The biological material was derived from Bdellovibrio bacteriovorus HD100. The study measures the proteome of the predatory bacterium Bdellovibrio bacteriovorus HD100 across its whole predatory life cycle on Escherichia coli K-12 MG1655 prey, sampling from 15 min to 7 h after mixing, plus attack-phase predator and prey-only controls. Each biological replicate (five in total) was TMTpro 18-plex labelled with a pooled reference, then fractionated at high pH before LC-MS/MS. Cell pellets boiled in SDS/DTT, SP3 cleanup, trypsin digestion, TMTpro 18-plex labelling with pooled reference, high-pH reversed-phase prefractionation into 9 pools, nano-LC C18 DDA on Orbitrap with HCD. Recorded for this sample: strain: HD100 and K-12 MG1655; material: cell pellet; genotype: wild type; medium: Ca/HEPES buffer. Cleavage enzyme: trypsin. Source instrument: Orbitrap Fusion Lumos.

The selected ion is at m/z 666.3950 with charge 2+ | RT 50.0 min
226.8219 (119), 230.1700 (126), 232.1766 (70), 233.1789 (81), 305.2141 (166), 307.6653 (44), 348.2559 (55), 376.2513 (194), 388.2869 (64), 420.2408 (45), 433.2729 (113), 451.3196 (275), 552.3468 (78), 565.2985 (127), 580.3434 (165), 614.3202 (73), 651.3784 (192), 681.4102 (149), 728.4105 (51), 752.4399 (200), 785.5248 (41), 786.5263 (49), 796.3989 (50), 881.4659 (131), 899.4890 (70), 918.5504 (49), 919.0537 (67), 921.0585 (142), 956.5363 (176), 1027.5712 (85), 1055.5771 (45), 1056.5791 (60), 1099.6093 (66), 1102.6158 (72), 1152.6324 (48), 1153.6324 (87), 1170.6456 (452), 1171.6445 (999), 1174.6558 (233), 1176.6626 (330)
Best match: (tmtpro)-AGFATEK(tmtpro)
Confidence: almost certain, 99%
Calculated monoisotopic mass: 1330.7742 Da; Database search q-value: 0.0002; Protein match: Uncharacterized protein (Bd2530, Q6MK80); Protein's organism: Bdellovibrio bacteriovorus; Observed mass: 1330.775 Da
Peaks accounted for: y1 = 451.3196, b1 = 376.2513, b4 = 651.3784, y6 = 956.5363, whole tag = 305.2141, b3 = 580.3434, y3 = 681.4102, b6 = 881.4659, b2 = 433.2729, a3 = 552.3468, a1 = 348.2559